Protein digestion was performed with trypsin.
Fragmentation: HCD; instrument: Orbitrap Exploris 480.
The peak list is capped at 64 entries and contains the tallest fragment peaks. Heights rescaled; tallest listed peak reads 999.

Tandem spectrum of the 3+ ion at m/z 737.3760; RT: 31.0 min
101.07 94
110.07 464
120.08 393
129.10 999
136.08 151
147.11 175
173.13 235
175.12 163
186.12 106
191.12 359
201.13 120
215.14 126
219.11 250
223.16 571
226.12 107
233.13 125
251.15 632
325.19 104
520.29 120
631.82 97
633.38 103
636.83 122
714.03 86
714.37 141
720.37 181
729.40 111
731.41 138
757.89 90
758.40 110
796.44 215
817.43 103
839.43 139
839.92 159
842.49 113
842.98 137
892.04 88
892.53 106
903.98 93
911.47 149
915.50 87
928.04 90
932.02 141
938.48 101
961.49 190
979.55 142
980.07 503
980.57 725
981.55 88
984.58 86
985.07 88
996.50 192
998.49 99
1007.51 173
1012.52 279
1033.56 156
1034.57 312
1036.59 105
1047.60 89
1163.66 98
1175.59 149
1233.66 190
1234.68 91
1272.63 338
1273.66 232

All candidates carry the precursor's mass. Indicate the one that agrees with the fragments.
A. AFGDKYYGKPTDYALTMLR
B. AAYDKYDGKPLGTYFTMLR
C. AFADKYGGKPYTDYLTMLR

C
Matched b and y ions: 5 for A, 2 for B and 14 for C.

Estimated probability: 0.99
Ion assignments:
immonium F: 120.08
immonium Y: 136.08
y1: 175.12
a2: 191.12
b2: 219.11
y4: 520.29
y5: 633.38
y10 2+: 636.83
y12-H2O 2+: 720.37
y13 2+: 757.89
y13 2+ iso1: 758.40
y6: 796.44
y14 2+: 839.43
y14 2+ iso1: 839.92
y7: 911.47
b9: 938.48
y17 2+: 996.50
y8: 1012.52
y9: 1175.59
y10: 1272.63